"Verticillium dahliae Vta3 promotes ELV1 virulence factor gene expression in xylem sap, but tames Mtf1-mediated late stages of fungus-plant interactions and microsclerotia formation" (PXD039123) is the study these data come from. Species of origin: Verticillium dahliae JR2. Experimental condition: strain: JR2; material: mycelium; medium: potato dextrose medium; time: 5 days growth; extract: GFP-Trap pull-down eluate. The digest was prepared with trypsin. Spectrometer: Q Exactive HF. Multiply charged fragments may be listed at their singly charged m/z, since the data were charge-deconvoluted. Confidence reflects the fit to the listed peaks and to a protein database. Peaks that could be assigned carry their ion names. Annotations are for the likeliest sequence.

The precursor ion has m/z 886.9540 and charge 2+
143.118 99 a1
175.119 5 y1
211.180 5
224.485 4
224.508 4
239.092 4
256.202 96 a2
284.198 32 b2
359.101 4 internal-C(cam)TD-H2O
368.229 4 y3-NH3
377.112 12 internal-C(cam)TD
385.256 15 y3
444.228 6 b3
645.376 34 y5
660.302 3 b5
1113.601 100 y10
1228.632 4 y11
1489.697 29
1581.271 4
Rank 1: (cam)-IIC(cam)TDPQSGVPYPLR [likely, 70%]